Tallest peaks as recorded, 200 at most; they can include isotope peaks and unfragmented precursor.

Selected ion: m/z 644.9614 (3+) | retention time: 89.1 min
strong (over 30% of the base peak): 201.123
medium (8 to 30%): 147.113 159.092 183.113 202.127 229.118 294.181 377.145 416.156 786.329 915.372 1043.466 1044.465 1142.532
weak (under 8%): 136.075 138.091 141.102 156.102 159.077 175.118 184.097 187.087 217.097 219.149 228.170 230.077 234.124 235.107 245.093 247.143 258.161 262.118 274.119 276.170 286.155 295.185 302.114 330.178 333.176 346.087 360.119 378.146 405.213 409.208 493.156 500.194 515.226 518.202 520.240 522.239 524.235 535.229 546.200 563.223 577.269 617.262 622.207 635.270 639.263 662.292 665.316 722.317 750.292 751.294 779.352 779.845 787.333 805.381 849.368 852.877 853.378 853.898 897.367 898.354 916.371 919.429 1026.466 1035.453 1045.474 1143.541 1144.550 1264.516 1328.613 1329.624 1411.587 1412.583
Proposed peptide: DLFNDWVKEFDDDFK, 99%
Chemical formula: C90H121N19O29; Bonds covered: 13 of 14; Protein: SHSP domain-containing protein (DPMN_013538, A0A9D4S2L9); Protein positions: 21-35; Protein's organism: Dreissena polymorpha; Observed mass: 1931.862 Da; Order not fixed by the main ion series: D1-L2
Fragment annotation: 147.11 y1, 294.18 y2, 409.21 y3, 524.24 y4, 639.26 y5, 786.33 y6, 915.37 y7, 1043.47 y8, 522.24 y8(2+), 1142.53 y9, 1328.61 y10, 722.32 y11(2+), 779.35 y12(2+), 852.88 y13(2+), 229.12 b2, 276.17 y2-18, 897.37 y7-18, 898.35 y7-17, 201.12 a2, 228.17 internal-VK, 230.08 internal-ND, 234.12 internal-FN-28, 258.16 internal-WV-28, 262.12 internal-FN, 274.12 internal-DW-28, 286.16 internal-WV, 302.11 internal-DW, 346.09 internal-DDD, 377.15 internal-FND, 405.21 internal-KEF, 416.16 internal-NDW, 493.16 internal-FDDD, 515.23 internal-NDWV, 520.24 internal-KEFD, 563.22 internal-FNDW, 159.09 W immonium, 202.13 a2 M+1, 295.19 y2 M+1, 378.15 internal-FND M+1, 787.33 y6 M+1, 853.38 y13(2+) M+1, 916.37 y7 M+1, 1044.47 y8 M+1, 1045.47 y8 M+2, 1143.54 y9 M+1, 1144.55 y9 M+2, 1329.62 y10 M+1

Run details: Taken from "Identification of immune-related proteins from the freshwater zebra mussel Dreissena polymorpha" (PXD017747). The analysed material came from Dreissena polymorpha. The protein sample was treated with trypsin for digestion. Measurements were performed with Q Exactive HF as the instrument.